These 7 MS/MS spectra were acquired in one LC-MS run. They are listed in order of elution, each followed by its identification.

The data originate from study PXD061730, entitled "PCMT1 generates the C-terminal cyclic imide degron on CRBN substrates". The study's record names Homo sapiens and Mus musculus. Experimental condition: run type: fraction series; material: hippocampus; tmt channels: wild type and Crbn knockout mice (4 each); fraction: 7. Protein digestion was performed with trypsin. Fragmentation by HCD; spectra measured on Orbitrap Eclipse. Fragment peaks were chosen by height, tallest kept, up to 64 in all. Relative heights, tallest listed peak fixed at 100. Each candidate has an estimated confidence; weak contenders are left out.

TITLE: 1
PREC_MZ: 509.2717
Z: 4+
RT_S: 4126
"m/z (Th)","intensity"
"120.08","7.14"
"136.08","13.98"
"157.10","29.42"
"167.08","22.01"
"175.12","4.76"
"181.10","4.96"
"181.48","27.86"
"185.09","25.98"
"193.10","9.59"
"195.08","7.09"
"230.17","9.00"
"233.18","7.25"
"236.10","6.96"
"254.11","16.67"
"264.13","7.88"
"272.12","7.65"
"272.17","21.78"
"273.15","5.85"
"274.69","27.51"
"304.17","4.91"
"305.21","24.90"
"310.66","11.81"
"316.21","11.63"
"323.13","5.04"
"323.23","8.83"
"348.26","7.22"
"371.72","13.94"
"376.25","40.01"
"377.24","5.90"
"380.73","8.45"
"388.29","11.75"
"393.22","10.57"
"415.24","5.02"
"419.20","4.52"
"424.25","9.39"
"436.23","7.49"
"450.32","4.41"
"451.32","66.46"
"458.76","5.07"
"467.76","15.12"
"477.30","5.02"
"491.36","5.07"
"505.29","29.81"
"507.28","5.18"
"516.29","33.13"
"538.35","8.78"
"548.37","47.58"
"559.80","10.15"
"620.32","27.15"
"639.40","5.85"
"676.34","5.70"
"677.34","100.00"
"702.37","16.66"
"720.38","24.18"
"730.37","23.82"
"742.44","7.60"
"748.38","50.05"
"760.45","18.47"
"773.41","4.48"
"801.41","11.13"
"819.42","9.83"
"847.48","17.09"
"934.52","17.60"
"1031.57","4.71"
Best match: (+304.21)-AEDGAAPSPSSET(-18.01)PK(+304.21)
Estimated confidence: fairly confident, 85%
Other possibilities: another sequence or form (doubtful, 15%)
Elemental formula: C75[13C]14H142N18[15N]4O31; Calculated monoisotopic mass: 2033.0562 Da; Bond coverage: 14 of 14
Fragment annotation:
| m/z | ion |
|---|---|
| 157.10 | int PS-CO |
| 167.08 | int PS-H2O |
| 181.10 | int T(-18.01)P |
| 185.09 | int PS |
| 254.11 | int SPS-H2O |
| 272.12 | int SPS |
| 274.69 | y2 2+ |
| 305.21 | cleaved tag |
| 316.21 | y3 2+ |
| 348.26 | a1 |
| 371.72 | y4-H2O 2+ |
| 376.25 | b1 |
| 380.73 | y4 2+ |
| 415.24 | y5-H2O 2+ |
| 424.25 | y5 2+ |
| 451.32 | y1 |
| 458.76 | y6-H2O 2+ |
| 467.76 | y6 2+ |
| 477.30 | a2 |
| 505.29 | b2 |
| 507.28 | y7-H2O 2+ |
| 516.29 | y7 2+ |
| 548.37 | y2 |
| 559.80 | y8 2+ |
| 620.32 | b3 |
| 677.34 | b4 |
| 720.38 | a5 |
| 730.37 | b5-H2O |
| 742.44 | y4-H2O |
| 748.38 | b5 |
| 760.45 | y4 |
| 801.41 | b6-H2O |
| 819.42 | b6 |
| 847.48 | y5 |
| 934.52 | y6 |
| 1031.57 | y7 |

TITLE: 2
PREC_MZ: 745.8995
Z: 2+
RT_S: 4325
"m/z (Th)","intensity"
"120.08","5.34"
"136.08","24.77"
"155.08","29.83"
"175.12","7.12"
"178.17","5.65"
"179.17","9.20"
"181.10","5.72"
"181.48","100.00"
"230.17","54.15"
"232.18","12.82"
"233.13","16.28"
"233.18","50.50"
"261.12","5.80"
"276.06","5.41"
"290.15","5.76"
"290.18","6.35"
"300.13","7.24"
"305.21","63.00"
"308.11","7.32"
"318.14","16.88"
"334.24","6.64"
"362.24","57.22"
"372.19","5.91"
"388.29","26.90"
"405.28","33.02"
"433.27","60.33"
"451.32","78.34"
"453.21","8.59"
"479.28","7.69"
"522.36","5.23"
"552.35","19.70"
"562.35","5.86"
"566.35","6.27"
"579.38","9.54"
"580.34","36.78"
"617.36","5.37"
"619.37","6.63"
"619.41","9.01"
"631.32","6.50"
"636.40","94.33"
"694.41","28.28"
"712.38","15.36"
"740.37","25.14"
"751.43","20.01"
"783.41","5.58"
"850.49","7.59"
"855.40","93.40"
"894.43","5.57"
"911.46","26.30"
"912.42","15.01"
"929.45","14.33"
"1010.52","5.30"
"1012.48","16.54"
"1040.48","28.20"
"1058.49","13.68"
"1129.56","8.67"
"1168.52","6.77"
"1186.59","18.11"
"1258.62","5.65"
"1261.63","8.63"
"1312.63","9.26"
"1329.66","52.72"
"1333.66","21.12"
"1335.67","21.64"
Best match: (+304.21)-GAFC(+57.02)N(+0.98)GQK(+304.21)
Estimated confidence: confident, 99%
Elemental formula: C52[13C]14H105N13[15N]4O19S; Calculated monoisotopic mass: 1489.7844 Da; Bond coverage: 7 of 7
Fragment annotation:
| m/z | ion |
|---|---|
| 120.08 | imm. F |
| 276.06 | int C(+57.02)N(+0.98) |
| 305.21 | cleaved tag |
| 308.11 | int FC(+57.02) |
| 334.24 | a1 |
| 362.24 | b1 |
| 405.28 | a2 |
| 433.27 | b2 |
| 451.32 | y1 |
| 552.35 | a3 |
| 562.35 | y2-NH3 |
| 579.38 | y2 |
| 580.34 | b3 |
| 619.37 | y3-NH3 |
| 636.40 | y3 |
| 712.38 | a4 |
| 740.37 | b4 |
| 751.43 | y4 |
| 855.40 | b5 |
| 894.43 | y5-NH3 |
| 911.46 | y5 |
| 912.42 | b6 |
| 1012.48 | a7 |
| 1040.48 | b7 |
| 1129.56 | y7 |

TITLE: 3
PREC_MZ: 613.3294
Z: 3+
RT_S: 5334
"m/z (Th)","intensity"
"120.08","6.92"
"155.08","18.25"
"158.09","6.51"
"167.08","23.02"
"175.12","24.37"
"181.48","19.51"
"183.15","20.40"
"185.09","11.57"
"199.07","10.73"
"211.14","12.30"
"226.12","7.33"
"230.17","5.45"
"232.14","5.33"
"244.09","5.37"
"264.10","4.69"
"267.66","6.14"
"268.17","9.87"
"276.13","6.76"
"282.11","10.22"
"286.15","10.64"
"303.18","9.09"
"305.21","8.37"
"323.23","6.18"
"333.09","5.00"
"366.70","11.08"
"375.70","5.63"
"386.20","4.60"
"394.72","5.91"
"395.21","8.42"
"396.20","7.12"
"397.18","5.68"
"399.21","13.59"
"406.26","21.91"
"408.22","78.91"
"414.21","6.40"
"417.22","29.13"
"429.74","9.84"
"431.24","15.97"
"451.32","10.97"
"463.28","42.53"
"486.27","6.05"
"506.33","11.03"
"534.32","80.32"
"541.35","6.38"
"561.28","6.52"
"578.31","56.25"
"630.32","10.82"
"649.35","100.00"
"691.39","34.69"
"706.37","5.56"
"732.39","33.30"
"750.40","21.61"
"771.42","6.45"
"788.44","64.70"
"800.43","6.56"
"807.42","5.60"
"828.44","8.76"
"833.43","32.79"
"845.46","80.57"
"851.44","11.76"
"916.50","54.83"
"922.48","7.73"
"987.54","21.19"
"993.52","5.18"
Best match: (+304.21)-TGADTTAAGPLFQQR
Estimated confidence: confident, 99%
Elemental formula: C73[13C]7H129N21[15N]2O26; Calculated monoisotopic mass: 1836.9655 Da; Bond coverage: 14 of 14
Fragment annotation:
| m/z | ion |
|---|---|
| 120.08 | imm. F |
| 155.08 | int GP |
| 158.09 | y1-NH3 |
| 175.12 | y1 |
| 183.15 | int PL-CO |
| 211.14 | int PL |
| 226.12 | int AGP |
| 244.09 | int GAD |
| 268.17 | int GPL |
| 276.13 | int FQ |
| 286.15 | y2-NH3 |
| 303.18 | y2 |
| 305.21 | cleaved tag |
| 394.72 | y6 2+ |
| 406.26 | b1 |
| 414.21 | y3-NH3 |
| 431.24 | y3 |
| 463.28 | b2 |
| 486.27 | int PLFQ |
| 506.33 | a3 |
| 534.32 | b3 |
| 561.28 | y4-NH3 |
| 578.31 | y4 |
| 649.35 | b4 |
| 691.39 | y5 |
| 732.39 | b5-H2O |
| 750.40 | b5 |
| 771.42 | y6-NH3 |
| 788.44 | y6 |
| 828.44 | y7-NH3 |
| 833.43 | b6-H2O |
| 845.46 | y7 |
| 851.44 | b6 |
| 916.50 | y8 |
| 922.48 | b7 |
| 987.54 | y9 |
| 993.52 | b8 |

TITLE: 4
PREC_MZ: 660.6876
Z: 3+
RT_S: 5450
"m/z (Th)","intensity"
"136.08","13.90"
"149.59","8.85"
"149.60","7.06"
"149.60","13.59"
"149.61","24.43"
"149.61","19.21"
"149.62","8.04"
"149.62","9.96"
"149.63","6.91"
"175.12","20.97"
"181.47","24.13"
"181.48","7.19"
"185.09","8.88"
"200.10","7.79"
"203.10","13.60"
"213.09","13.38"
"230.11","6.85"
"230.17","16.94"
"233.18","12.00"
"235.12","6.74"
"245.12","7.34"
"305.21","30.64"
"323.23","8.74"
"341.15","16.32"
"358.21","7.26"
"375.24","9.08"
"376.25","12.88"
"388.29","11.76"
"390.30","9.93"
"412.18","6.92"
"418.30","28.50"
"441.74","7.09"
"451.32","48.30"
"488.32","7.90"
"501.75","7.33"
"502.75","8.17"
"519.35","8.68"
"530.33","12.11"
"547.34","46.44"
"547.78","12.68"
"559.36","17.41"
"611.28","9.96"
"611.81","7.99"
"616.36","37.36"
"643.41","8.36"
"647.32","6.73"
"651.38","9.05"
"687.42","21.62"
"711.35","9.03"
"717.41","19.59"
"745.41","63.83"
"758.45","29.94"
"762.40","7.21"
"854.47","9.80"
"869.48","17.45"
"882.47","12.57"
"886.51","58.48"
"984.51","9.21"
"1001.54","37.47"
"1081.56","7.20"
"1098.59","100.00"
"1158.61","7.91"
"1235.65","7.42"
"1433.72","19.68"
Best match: (+304.21)-LES(-18.01)EHPDQAQAILSR
Estimated confidence: fairly confident, 85%
Other possibilities: (+304.21)-LESE(-18.01)HPDQAQAILSR (doubtful, 5%)
Elemental formula: C79[13C]7H139N23[15N]2O28; Calculated monoisotopic mass: 1979.0397 Da; Bond coverage: 13 of 14
Fragment annotation (first sequence):
| m/z | ion |
|---|---|
| 175.12 | y1 |
| 185.09 | int PD-CO |
| 200.10 | int QA |
| 213.09 | int PD |
| 235.12 | int HP |
| 245.12 | y2-NH3 |
| 305.21 | cleaved tag |
| 341.15 | int PDQ |
| 358.21 | y3-NH3 |
| 375.24 | y3 |
| 390.30 | a1 |
| 412.18 | int PDQA |
| 418.30 | b1 |
| 441.74 | b5 2+ |
| 488.32 | y4 |
| 519.35 | a2 |
| 547.34 | b2 |
| 547.78 | b7 2+ |
| 559.36 | y5 |
| 611.28 | int PDQAQA |
| 611.81 | b8 2+ |
| 616.36 | b3 |
| 647.32 | b9 2+ |
| 687.42 | y6 |
| 711.35 | b10 2+ |
| 717.41 | a4 |
| 745.41 | b4 |
| 758.45 | y7 |
| 854.47 | a5 |
| 869.48 | y8-NH3 |
| 882.47 | b5 |
| 886.51 | y8 |
| 984.51 | y9-NH3 |
| 1001.54 | y9 |
| 1081.56 | y10-NH3 |
| 1098.59 | y10 |
| 1235.65 | y11 |
| 1433.72 | y13 |

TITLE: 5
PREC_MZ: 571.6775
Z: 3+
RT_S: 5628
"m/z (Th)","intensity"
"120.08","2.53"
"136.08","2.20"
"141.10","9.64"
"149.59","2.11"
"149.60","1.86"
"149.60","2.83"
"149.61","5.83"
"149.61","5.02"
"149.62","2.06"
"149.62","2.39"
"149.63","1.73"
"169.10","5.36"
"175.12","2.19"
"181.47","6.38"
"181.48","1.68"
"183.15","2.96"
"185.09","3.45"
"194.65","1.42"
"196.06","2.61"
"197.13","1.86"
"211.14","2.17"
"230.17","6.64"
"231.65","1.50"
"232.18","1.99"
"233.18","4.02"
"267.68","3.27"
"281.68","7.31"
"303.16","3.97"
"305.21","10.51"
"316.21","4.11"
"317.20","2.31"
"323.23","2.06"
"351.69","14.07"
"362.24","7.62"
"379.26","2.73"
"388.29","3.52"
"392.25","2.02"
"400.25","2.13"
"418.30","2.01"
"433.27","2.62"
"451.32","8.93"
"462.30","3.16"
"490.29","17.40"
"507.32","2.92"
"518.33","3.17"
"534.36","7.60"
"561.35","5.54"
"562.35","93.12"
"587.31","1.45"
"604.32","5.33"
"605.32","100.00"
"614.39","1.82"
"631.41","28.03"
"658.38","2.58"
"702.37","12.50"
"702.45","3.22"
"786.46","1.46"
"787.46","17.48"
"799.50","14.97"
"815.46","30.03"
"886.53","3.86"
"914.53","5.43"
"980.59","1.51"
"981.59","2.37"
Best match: (+304.21)-GQDPLVPAPT(-18.01)K(+304.21)
Estimated confidence: fairly confident, 90%
Elemental formula: C66[13C]14H131N15[15N]4O21; Calculated monoisotopic mass: 1712.0118 Da; Bond coverage: 10 of 10
Fragment annotation:
| m/z | ion |
|---|---|
| 141.10 | int PA-CO |
| 169.10 | int PA |
| 183.15 | int PL-CO |
| 197.13 | int VP |
| 211.14 | int PL |
| 267.68 | y2 2+ |
| 305.21 | cleaved tag |
| 316.21 | y3 2+ |
| 362.24 | b1 |
| 400.25 | y5 2+ |
| 451.32 | y1 |
| 462.30 | a2 |
| 490.29 | b2 |
| 534.36 | y2 |
| 587.31 | b3-H2O |
| 605.32 | b3 |
| 631.41 | y3 |
| 702.37 | b4 |
| 702.45 | y4 |
| 787.46 | a5 |
| 799.50 | y5 |
| 815.46 | b5 |
| 886.53 | a6 |
| 914.53 | b6 |

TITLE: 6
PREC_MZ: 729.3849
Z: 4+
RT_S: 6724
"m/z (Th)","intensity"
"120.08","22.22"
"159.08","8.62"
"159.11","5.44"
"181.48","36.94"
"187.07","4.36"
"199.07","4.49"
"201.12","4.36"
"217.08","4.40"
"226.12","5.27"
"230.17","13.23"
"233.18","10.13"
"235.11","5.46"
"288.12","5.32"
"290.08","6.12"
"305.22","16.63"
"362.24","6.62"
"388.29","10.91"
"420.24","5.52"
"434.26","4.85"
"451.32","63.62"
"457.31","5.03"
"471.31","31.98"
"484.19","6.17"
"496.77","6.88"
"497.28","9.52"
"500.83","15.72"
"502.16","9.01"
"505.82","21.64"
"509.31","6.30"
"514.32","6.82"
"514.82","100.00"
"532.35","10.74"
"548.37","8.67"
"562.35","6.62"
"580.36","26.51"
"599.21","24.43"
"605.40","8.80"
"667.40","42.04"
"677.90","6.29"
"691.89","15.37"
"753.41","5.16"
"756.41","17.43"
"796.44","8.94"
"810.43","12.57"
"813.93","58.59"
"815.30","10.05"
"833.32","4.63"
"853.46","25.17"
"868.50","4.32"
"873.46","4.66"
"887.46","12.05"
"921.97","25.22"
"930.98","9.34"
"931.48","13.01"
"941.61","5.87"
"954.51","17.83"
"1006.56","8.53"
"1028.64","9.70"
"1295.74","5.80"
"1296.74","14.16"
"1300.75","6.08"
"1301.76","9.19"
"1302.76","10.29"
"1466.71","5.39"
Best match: (+304.21)-GFK(+304.21)SPPC(+57.02)EDFSVTGESEK(+304.21) with an M+1 precursor
Estimated confidence: confident, 99%
Elemental formula: C110[13C]21H204N24[15N]6O41S; Calculated monoisotopic mass: 2912.5048 Da; Bond coverage: 15 of 17
Fragment annotation:
| m/z | ion |
|---|---|
| 120.08 | imm. F |
| 159.08 | int TG |
| 187.07 | int GE |
| 199.07 | int ES-H2O |
| 201.12 | int VT |
| 217.08 | int ES |
| 235.11 | int FS |
| 288.12 | int TGE |
| 290.08 | int C(+57.02)E |
| 305.22 | cleaved tag |
| 362.24 | b1 |
| 451.32 | y1 |
| 471.31 | b3 2+ |
| 484.19 | int PPC(+57.02)E |
| 502.16 | int PC(+57.02)ED |
| 505.82 | b4-H2O 2+ |
| 509.31 | b2 |
| 514.82 | b4 2+ |
| 562.35 | y2-H2O |
| 580.36 | y2 |
| 599.21 | int PPC(+57.02)ED |
| 667.40 | y3 |
| 691.89 | b7 2+ |
| 756.41 | b8 2+ |
| 796.44 | y4 |
| 813.93 | b9 2+ |
| 853.46 | y5 |
| 887.46 | b10 2+ |
| 921.97 | b11-H2O 2+ |
| 930.98 | b11 2+ |
| 931.48 | b11 2+ M+1 |
| 941.61 | b3 |
| 954.51 | y6 |
| 1028.64 | b4 |

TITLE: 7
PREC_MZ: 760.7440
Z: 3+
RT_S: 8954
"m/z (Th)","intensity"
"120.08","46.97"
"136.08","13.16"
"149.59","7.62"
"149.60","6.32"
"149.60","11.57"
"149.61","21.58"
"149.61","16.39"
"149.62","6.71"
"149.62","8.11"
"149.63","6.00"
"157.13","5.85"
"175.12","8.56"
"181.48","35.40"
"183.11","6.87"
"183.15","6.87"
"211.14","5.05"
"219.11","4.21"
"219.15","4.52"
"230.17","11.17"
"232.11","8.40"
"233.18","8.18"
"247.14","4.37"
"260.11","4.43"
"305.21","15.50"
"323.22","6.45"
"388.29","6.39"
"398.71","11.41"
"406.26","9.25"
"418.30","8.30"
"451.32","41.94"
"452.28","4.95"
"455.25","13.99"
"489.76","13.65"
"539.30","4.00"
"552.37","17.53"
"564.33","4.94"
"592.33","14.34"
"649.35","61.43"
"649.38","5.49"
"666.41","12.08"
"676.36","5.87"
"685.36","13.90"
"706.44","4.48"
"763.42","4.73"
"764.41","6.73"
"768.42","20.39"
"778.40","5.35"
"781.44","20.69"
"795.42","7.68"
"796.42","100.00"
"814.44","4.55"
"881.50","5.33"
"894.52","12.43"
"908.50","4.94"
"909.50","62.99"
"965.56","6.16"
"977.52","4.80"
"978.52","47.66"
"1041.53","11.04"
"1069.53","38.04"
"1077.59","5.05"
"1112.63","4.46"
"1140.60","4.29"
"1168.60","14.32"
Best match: (+304.21)-TGEGFLC(+57.02)VFAIN(+0.98)NTK(+304.21)
Estimated confidence: confident, 98%
Elemental formula: C90[13C]14H164N20[15N]4O30S; Calculated monoisotopic mass: 2279.2117 Da; Bond coverage: 13 of 14
Fragment annotation:
| m/z | ion |
|---|---|
| 120.08 | imm. F |
| 219.11 | int FA |
| 219.15 | int VF-CO |
| 232.11 | int C(+57.02)V-CO |
| 247.14 | int VF |
| 260.11 | int C(+57.02)V |
| 305.21 | cleaved tag |
| 406.26 | b1 |
| 451.32 | y1 |
| 552.37 | y2 |
| 564.33 | a3 |
| 592.33 | b3 |
| 649.35 | b4 |
| 649.38 | y3-NH3 |
| 666.41 | y3 |
| 763.42 | y4-H2O |
| 764.41 | y4-NH3 |
| 768.42 | a5 |
| 778.40 | b5-H2O |
| 781.44 | y4 |
| 796.42 | b5 |
| 881.50 | a6 |
| 894.52 | y5 |
| 909.50 | b6 |
| 965.56 | y6 |
| 1041.53 | a7 |
| 1069.53 | b7 |
| 1112.63 | y7 |
| 1140.60 | parent 2+ |
| 1168.60 | b8 |